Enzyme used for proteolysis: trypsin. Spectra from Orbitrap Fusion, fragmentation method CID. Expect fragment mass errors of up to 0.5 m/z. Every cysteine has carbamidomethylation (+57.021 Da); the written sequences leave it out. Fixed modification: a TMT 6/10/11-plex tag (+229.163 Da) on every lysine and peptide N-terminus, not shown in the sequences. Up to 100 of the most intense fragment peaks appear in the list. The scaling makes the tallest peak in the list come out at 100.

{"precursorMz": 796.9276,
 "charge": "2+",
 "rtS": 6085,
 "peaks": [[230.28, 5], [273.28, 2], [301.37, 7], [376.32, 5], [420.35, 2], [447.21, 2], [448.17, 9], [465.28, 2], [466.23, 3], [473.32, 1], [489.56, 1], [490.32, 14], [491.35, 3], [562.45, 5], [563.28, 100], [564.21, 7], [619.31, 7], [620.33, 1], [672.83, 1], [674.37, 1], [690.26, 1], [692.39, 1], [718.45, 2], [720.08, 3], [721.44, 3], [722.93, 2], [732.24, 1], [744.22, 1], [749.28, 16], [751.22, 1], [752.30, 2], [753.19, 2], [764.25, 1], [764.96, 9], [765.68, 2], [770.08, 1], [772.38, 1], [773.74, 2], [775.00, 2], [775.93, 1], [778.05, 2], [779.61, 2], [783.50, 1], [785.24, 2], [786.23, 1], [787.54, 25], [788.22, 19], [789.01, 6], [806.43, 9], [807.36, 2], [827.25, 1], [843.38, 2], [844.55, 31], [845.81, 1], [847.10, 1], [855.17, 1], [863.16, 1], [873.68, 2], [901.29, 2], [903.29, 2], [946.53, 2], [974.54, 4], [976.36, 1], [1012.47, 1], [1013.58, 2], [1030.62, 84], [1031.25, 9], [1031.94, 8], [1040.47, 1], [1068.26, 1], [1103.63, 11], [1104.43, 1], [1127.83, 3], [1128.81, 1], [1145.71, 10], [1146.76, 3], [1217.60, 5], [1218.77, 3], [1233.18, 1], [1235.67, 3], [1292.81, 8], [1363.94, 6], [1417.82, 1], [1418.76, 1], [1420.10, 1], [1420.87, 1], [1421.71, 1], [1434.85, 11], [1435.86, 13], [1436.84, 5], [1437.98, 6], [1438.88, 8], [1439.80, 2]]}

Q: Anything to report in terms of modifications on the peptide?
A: No, none.

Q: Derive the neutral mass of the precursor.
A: 1591.841 Da = 2 × (m/z − 1.00728).

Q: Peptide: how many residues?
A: 10 residues.

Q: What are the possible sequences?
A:
1) AFDWGPAENK | 0.99

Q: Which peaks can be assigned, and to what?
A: 273.28 (a1) | 301.37 (b1) | 376.32 (y1) | 448.17 (b2) | 490.32 (y2) | 491.35 (y2 13C) | 563.28 (b3) | 564.21 (b3 13C) | 619.31 (y3) | 620.33 (y3 13C) | 721.44 (a4) | 749.28 (b4) | 787.54 (y5) | 788.22 (p-H2O++) | 806.43 (b5) | 807.36 (b5 13C) | 844.55 (y6) | 974.54 (b7) | 1030.62 (y7) | 1103.63 (b8) | 1127.83 (y8-H2O) | 1128.81 (y8-H2O 13C) | 1145.71 (y8) | 1146.76 (y8 13C) | 1217.60 (b9) | 1218.77 (b9 13C) | 1292.81 (y9)

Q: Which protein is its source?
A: Carboxylic ester hydrolase (PAPYR_3443, A0ABQ8UQT9), residues 428 to 437.